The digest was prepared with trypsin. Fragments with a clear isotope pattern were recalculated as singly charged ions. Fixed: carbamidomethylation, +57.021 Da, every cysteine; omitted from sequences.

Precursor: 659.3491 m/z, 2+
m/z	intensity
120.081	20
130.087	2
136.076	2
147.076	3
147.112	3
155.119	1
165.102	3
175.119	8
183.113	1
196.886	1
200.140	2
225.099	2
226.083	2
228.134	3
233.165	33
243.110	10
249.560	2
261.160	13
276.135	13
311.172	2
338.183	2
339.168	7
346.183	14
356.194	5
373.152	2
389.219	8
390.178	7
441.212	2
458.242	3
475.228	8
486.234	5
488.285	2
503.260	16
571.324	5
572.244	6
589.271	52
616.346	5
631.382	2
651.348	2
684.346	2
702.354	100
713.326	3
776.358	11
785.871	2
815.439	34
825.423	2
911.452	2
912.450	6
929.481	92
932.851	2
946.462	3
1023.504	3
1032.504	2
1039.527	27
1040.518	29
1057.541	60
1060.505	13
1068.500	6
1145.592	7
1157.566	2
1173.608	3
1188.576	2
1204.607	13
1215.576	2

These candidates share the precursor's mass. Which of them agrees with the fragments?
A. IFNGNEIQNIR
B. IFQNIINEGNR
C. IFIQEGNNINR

B
The b and y ions that match come to 4 for A, 13 for B and 4 for C.

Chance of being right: 0.99
Identified fragments:
120.081,immonium F
175.119,y1
200.140,int NI-CO
228.134,int NI
233.165,a2
243.110,int QN
261.160,b2
276.135,int FQ
346.183,y3
356.194,int QNI
389.219,b3
390.178,int FQN
475.228,y4
486.234,b4-NH3
503.260,b4
572.244,y5-NH3
589.271,y5
616.346,b5
684.346,y6-H2O
702.354,y6
815.439,y7
912.450,y8-NH3
929.481,y8
1039.527,y9-H2O
1040.518,y9-NH3
1057.541,y9
1204.607,y10